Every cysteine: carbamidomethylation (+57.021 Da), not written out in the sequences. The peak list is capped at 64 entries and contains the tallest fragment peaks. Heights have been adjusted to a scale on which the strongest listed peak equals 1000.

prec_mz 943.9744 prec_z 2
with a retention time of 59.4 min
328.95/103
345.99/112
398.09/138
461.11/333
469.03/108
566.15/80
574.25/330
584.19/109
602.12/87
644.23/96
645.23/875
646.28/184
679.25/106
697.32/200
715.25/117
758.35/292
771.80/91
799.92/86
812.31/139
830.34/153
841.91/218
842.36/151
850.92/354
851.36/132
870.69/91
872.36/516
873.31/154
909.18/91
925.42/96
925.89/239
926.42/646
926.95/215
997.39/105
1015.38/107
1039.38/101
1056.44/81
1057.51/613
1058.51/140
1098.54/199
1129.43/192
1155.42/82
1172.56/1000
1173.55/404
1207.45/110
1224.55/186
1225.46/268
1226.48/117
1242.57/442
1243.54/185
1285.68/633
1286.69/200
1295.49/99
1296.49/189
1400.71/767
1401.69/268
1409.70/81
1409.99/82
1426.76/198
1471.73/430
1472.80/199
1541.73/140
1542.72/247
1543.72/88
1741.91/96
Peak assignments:
  461.11 y4
  574.25 y5
  645.23 y6
  758.35 y7
  872.36 y8
  1057.51 y10
  1172.56 y11
  1285.68 y12
  1400.71 y13
  1471.73 y14
  1542.72 y15
  771.80 y15²⁺
  850.92 y17²⁺
  602.12 b7
  715.25 b8
  830.34 b9
  1015.38 b11
  1129.43 b12
  1242.57 b13
  1426.76 b15
  1541.73 b16
  925.42 y9-H2O
  841.91 y17-H2O²⁺
  398.09 b5-H2O
  584.19 b7-H2O
  697.32 b8-H2O
  812.31 b9-H2O
  997.39 b11-H2O
  1224.55 b13-H2O
  1225.46 b13-NH3
  1295.49 b14-H2O
  1296.49 b14-NH3
  1409.70 b15-NH3
  926.42 b10-H2O or y9-NH3
  646.28 y6+i
  873.31 y8+i
  1058.51 y10+i
  1173.55 y11+i
  1226.48 b13-NH3+i
  1243.54 b13+i
  1286.69 y12+i
  1401.69 y13+i
  1472.80 y14+i
  1543.72 y15+i
Rank 1: SVGTAADLDNANIALDQAK
Probability correct: 99%
Alternatives: n/a
Formula: C78H131N23O31 | Calculated monoisotopic mass: 1885.9381 Da | Precursor error: -2.1 ppm | Matched intensity: 84% | Bonds covered: 13 of 18 | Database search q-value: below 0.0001 | Neutral mass: 1885.934 Da | Order not fixed by the main ion series: S1-V2, G3-T4, N10-A11, Q17-K19

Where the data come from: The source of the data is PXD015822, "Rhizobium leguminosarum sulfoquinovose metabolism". Taxonomy: Rhizobium cf. leguminosarum. Experimental condition: material: whole cell lysate; treatment: sulfoquinovose. Proteins were subjected to digestion with trypsin. The instrument was LTQ Orbitrap Elite, and the fragmentation method was CID. Fragments were measured at unit resolution, so match them within 0.5 m/z.